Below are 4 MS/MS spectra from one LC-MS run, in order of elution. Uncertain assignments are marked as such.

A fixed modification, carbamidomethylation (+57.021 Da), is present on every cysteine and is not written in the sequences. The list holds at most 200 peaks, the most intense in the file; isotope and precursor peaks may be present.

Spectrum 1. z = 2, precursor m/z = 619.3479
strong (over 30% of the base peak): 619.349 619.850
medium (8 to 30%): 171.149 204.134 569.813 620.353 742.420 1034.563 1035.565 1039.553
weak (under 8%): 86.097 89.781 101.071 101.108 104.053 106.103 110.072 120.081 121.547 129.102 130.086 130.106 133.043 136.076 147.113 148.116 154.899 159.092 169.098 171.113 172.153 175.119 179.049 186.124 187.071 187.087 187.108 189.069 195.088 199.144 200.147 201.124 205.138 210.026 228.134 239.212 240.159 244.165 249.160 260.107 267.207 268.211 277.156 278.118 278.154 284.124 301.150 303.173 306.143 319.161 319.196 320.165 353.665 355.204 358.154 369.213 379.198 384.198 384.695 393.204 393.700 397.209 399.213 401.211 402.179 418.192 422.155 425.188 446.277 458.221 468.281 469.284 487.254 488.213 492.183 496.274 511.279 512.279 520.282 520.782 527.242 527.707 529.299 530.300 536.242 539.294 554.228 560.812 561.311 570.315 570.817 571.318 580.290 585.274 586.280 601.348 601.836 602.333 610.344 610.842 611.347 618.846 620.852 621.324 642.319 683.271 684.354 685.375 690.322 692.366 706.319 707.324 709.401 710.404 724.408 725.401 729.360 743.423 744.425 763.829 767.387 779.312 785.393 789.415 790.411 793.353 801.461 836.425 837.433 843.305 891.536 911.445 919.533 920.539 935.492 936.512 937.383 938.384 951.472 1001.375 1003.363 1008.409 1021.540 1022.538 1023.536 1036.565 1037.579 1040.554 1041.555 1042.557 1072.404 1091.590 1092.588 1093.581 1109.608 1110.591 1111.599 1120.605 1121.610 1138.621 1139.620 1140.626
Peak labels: Imm-L/I = 86.097, Imm-K = 101.108, y1-H2O = 129.102, y1-NH3 = 130.086, y1-H2O iso1 = 130.106, y1 = 147.113, y1 iso1 = 148.116, int LG = 171.113, a2 = 171.149, a2 iso1 = 172.153, y2-H2O = 186.124, y2-NH3 = 187.108, b2 = 199.144, b2 iso1 = 200.147, int SL = 201.124, y2 = 204.134, y2 iso1 = 205.138, int VD(-18.01)S = 284.124, y3-H2O = 301.150, y3 = 319.161, y3 iso1 = 320.165, b7 2+ = 355.204, int VD(-18.01)SL = 397.209, a5 = 468.281, a5 iso1 = 469.284, b5 = 496.274, y10 2+ = 520.282, y10 2+ iso1 = 520.782, y5 = 529.299, y5 iso1 = 530.300, y11-H2O 2+ = 560.812, y11-H2O 2+ iso1 = 561.311, y11 2+ = 569.813, y11 2+ iso1 = 570.315, y11 2+ iso2 = 570.817, y11 2+ iso3 = 571.318, precursor-H2O 2+ = 610.344, precursor-H2O 2+ iso1 = 610.842, precursor-H2O 2+ iso2 = 611.347, precursor 2+ = 619.349, precursor 2+ iso1 = 619.850, precursor 2+ iso2 = 620.353, precursor 2+ iso3 = 620.852, b7-NH3 = 692.366, b7 = 709.401, b7 iso1 = 710.404, y7-H2O = 724.408, y7-NH3 = 725.401, y7 = 742.420, y7 iso1 = 743.423, y7 iso2 = 744.425, a9 = 891.536, b9 = 919.533, b9 iso1 = 920.539, y10-H2O = 1021.540, b10 = 1034.563, b10 iso1 = 1035.565, b10 iso2 = 1036.565, y10 = 1039.553, y10 iso1 = 1040.554, y10 iso2 = 1041.555, y10 iso3 = 1042.557, b11 = 1091.590, b11 iso1 = 1092.588, y11-H2O = 1120.605, y11-H2O iso1 = 1121.610, y11 = 1138.621, y11 iso1 = 1139.620, y11 iso2 = 1140.626
Ranked matches:
* VVD(-18.01)SLGRPIDGK - 65%
* VVDS(-18.01)LGRPIDGK - 20%
The doubt is over which residue is modified.
Protein match: ATP synthase subunit alpha (atpA, P27179)

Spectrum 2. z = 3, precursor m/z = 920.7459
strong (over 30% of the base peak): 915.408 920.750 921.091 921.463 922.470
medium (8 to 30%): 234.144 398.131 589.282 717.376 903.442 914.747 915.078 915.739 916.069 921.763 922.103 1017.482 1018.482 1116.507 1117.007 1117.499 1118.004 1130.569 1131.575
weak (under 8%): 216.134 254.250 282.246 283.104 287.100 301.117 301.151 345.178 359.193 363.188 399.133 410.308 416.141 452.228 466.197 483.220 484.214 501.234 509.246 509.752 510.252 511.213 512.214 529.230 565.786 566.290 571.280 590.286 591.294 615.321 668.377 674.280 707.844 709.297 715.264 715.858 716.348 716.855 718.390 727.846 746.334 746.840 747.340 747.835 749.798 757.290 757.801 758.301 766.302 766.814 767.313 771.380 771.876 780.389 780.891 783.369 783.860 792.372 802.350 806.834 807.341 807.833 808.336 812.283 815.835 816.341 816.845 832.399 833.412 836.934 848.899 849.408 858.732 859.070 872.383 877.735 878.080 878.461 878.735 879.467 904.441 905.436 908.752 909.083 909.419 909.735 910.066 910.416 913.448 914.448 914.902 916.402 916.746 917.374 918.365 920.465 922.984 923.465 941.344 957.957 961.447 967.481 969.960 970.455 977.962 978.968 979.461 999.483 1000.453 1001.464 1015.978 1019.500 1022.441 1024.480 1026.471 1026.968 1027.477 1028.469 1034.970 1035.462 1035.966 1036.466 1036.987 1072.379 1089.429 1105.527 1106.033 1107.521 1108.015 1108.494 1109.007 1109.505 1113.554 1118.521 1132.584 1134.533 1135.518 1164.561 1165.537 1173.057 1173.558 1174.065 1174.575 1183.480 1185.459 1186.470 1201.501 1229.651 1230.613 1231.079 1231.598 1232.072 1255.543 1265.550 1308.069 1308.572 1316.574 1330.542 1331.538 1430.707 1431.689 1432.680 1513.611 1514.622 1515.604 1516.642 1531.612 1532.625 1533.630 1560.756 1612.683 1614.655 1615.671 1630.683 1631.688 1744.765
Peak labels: y2-H2O = 216.134, y2 = 234.144, b3-H2O = 283.104, int GND = 287.100, b3 = 301.117, int SNV = 301.151, y3-H2O = 345.178, y6 2+ = 359.193, y3 = 363.188, b4-H2O = 398.131, b4-H2O iso1 = 399.133, b4 = 416.141, y8 2+ = 452.228, a5 = 501.234, y9 2+ = 509.246, y9 2+ iso1 = 509.752, y9 2+ iso2 = 510.252, b5-H2O = 511.213, b5-H2O iso1 = 512.214, b5 = 529.230, y10 2+ = 565.786, y10 2+ iso1 = 566.290, y5-H2O = 571.280, y5 = 589.282, y5 iso1 = 590.286, y5 iso2 = 591.294, y11 2+ = 615.321, b6-H2O = 674.280, y13 2+ = 715.858, y6 = 717.376, y14-H2O 2+ = 771.380, y14-NH3 2+ = 771.876, y14 2+ = 780.389, y14 2+ iso1 = 780.891, y7 = 832.399, y15 2+ = 836.934, y22 3+ = 858.732, y22 3+ iso1 = 859.070, y23 3+ = 877.735, y8 = 903.442, y8 iso1 = 904.441, precursor-H2O 3+ = 914.747, precursor-NH3 3+ = 915.078, precursor-NH3 3+ iso1 = 915.408, precursor-NH3 3+ iso2 = 915.739, precursor-NH3 3+ iso3 = 916.069, precursor 3+ = 920.750, precursor 3+ iso1 = 921.091, y17 2+ = 977.962, y9-H2O = 999.483, y9-NH3 = 1000.453, y9-NH3 iso1 = 1001.464, y9 = 1017.482, y9 iso1 = 1018.482, y18-NH3 2+ = 1026.471, y18-NH3 2+ iso1 = 1026.968, y18-NH3 2+ iso2 = 1027.477, y18 2+ = 1034.970, y19-H2O 2+ = 1107.521, y19-H2O 2+ iso1 = 1108.015, y10-NH3 = 1113.554, y19 2+ = 1116.507, y19 2+ iso1 = 1117.007, y19 2+ iso2 = 1117.499, y19 2+ iso3 = 1118.004, y10 = 1130.569, y10 iso1 = 1131.575, y10 iso2 = 1132.584, y20-NH3 2+ = 1164.561, y20 2+ = 1173.057, y20 2+ iso1 = 1173.558, y20 2+ iso2 = 1174.065, y20 2+ iso3 = 1174.575, b10-H2O = 1183.480, b10 = 1201.501, y11 = 1229.651, b22-NH3 2+ = 1255.543, b11 = 1330.542, b11 iso1 = 1331.538, y13 = 1430.707, b13-H2O = 1513.611, b13-H2O iso1 = 1514.622, b13 = 1531.612, b13 iso1 = 1532.625, b13 iso2 = 1533.630, b14-H2O = 1612.683, b14 = 1630.683, b14 iso1 = 1631.688
Ranked matches:
* EGNDLYNEMIESNVINADKPEESK, carrying a sodium ion in place of a proton (+21.982 Da) at an undetermined site - 90%
Protein match: ATP synthase subunit beta (atpD, P26527)

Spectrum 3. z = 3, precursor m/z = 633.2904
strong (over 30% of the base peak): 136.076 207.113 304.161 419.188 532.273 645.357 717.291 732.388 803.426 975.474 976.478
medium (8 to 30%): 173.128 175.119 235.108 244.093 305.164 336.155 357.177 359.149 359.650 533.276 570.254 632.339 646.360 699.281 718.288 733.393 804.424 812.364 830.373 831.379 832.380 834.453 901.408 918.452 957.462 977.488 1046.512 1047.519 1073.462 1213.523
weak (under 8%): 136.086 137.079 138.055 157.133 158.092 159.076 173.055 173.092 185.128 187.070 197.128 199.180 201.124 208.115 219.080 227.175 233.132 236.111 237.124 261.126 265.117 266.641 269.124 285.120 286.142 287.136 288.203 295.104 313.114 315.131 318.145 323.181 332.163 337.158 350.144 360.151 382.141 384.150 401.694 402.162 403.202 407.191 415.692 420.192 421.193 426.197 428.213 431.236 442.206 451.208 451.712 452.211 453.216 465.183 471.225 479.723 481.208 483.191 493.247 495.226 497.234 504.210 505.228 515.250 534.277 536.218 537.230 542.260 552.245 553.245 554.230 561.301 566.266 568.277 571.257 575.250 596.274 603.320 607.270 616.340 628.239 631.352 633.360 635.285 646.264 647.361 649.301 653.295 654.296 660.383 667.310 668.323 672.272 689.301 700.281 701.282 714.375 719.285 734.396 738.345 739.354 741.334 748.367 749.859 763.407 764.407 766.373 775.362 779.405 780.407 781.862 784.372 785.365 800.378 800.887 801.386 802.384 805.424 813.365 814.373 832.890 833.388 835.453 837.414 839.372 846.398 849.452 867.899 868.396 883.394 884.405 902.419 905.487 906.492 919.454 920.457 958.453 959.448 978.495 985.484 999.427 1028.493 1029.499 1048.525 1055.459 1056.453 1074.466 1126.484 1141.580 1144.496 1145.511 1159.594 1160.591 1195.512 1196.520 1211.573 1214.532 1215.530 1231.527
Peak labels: no assignments
Ranked matches: none found

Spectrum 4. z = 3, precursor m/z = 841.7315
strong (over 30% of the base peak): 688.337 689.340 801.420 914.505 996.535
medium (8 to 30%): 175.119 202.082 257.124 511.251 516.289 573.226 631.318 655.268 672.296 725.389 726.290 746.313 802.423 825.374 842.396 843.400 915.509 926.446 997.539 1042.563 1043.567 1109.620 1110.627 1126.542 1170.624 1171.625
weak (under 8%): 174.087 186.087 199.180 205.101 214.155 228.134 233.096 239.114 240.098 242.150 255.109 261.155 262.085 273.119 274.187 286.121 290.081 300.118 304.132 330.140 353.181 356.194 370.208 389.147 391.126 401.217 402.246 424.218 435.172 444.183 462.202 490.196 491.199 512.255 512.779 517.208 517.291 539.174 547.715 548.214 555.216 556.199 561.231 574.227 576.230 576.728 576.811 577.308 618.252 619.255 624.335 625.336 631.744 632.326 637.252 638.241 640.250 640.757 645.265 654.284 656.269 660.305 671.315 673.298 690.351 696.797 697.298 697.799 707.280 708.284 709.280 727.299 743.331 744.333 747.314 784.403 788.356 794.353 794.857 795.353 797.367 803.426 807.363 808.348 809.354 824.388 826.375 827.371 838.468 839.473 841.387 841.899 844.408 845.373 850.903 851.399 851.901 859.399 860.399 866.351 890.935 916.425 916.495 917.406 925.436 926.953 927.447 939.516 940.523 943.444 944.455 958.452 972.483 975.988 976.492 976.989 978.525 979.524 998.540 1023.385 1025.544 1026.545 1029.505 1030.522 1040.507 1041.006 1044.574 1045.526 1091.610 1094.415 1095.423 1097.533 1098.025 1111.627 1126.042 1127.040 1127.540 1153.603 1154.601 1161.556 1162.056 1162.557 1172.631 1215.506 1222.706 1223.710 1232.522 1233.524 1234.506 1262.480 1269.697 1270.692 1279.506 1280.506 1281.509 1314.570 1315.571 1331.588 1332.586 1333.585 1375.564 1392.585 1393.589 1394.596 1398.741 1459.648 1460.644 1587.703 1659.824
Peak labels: a2 = 174.087, y1 = 175.119, b2 = 202.082, int QL-CO = 214.155, int VQ = 228.134, int QL = 242.150, b3-H2O = 255.109, int QQ = 257.124, int TC = 262.085, b3 = 273.119, y2 = 274.187, b4 = 330.140, int VQQ = 356.194, int QQL = 370.208, y7 2+ = 401.217, y3 = 402.246, b5 = 444.183, y9-H2O 2+ = 512.779, y4 = 516.289, y4 iso1 = 517.291, b6-H2O = 555.216, b6-NH3 = 556.199, b6 = 573.226, b6 iso1 = 574.227, y10-H2O 2+ = 576.811, y10-H2O 2+ iso1 = 577.308, y5 = 631.318, y5 iso1 = 632.326, b7-H2O = 654.284, b7-NH3 = 655.268, b7-NH3 iso1 = 656.269, y6-NH3 = 671.315, b7 = 672.296, b7 iso1 = 673.298, y6 = 688.337, y6 iso1 = 689.340, b8 = 743.331, b8 iso1 = 744.333, y7 = 801.420, y7 iso1 = 802.423, y7 iso2 = 803.426, b9-H2O = 824.388, b9-NH3 = 825.374, b9-NH3 iso1 = 826.375, b9-NH3 iso2 = 827.371, y15 2+ = 890.935, y8 = 914.505, y8 iso1 = 915.509, b10-H2O = 925.436, y16 2+ = 926.446, y16 2+ iso1 = 926.953, y16 2+ iso2 = 927.447, b10 = 943.444, b10 iso1 = 944.455, y17 2+ = 975.988, y17 2+ iso1 = 976.492, y17 2+ iso2 = 976.989, y9-NH3 = 1025.544, y9-NH3 iso1 = 1026.545, y18 2+ = 1040.507, y18 2+ iso1 = 1041.006, y9 = 1042.563, y9 iso1 = 1043.567, y9 iso2 = 1044.574, y19 2+ = 1097.533, y19 2+ iso1 = 1098.025, y20 2+ = 1126.042, y20 2+ iso1 = 1126.542, y20 2+ iso2 = 1127.040, y20 2+ iso3 = 1127.540, y10-NH3 = 1153.603, y10-NH3 iso1 = 1154.601, y21 2+ = 1161.556, y21 2+ iso1 = 1162.056, y21 2+ iso2 = 1162.557, y10 = 1170.624, y10 iso1 = 1171.625, y10 iso2 = 1172.631, y11 = 1269.697, y11 iso1 = 1270.692
Ranked matches:
* NSAGNEVAVTCEVQQLLGDNQVR plus a sodium ion in place of a proton (+21.982 Da), site not determined - 90%
Protein match: ATP synthase subunit beta (atpD, P26527)

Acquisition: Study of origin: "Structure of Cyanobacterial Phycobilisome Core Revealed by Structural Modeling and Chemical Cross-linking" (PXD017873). Sample species: Synechocystis sp. PCC 6803 substr. GT-S. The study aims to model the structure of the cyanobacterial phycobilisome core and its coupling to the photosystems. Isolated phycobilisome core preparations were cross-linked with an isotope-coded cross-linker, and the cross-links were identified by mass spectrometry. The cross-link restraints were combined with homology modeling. The sample: treatment: BS3 chemical cross-linking. The peptides result from digestion with trypsin. Instrument = Q Exactive HF.